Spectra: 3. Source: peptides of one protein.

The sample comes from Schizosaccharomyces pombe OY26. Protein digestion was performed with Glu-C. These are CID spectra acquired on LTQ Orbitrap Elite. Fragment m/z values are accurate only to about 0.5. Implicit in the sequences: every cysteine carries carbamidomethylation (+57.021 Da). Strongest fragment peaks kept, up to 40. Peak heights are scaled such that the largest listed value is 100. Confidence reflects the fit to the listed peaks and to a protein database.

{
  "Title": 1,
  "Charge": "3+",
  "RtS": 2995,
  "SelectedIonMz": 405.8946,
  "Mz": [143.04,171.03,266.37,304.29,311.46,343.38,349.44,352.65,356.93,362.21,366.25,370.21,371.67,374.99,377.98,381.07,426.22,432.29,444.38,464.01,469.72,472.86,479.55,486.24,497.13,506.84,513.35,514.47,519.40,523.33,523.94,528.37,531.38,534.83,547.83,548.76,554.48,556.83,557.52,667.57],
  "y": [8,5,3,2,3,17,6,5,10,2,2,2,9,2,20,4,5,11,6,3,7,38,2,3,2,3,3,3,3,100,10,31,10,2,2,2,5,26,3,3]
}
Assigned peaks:
171.03	b2
304.29	y2
343.38	b7++
356.93	b10+++
377.98	y6-H2O++
432.29	y3
472.86	y8++
513.35	y4-H2O
523.33	y9++
531.38	y4
534.83	b10++
Best match: GLTGDQIVKRE
Certainty: 99%

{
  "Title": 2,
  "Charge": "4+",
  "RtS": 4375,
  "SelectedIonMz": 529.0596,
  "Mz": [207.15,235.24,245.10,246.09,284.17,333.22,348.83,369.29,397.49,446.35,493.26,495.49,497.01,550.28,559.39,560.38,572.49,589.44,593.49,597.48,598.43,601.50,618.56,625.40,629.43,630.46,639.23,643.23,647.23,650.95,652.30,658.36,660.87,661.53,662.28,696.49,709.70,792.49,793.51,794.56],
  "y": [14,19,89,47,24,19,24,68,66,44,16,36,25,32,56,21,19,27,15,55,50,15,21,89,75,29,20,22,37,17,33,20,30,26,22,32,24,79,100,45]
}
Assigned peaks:
333.22	y3
348.83	y6++
369.29	b3
446.35	y4
550.28	y14+++
559.39	y5
560.38	y5 13C
597.48	y11++
629.43	b5
630.46	b5 13C
660.87	b11++
696.49	y6
709.70	b12++
792.49	b6
793.51	y7
794.56	y7 13C
Best match: RVLPYYKSTIVPHILKGE
Certainty: 99%

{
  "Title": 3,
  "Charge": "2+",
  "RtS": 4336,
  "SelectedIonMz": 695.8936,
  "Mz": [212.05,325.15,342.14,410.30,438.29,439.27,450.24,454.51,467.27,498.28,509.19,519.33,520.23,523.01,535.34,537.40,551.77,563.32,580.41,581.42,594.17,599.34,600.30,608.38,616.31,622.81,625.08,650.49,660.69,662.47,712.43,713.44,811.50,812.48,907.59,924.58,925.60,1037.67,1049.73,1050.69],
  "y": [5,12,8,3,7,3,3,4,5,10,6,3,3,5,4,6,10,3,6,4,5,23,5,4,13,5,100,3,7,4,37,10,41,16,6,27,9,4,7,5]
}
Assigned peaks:
325.15	y3-NH3
342.14	y3
450.24	b5-NH3
467.27	b5
498.28	y4
519.33	y9++
563.32	b6-NH3
580.41	b6
599.34	y5
600.30	y5 13C
625.08	y11++
662.47	b7-NH3
712.43	y6
713.44	y6 13C
811.50	y7
812.48	y7 13C
907.59	y8-NH3
924.58	y8
925.60	y8 13C
1037.67	y9
1049.73	b10
1050.69	b10 13C
Best match: AAPNLLVLTRHGE
Certainty: 99%

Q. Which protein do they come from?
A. Phosphoglycerate mutase (gpm1, P36623).

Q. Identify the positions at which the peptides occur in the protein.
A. AAPNLLVLTRHGE (5-17), RVLPYYKSTIVPHILKGE (139-156), GLTGDQIVKRE (176-186).

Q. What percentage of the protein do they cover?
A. A total of 42 of 211 residues (20%).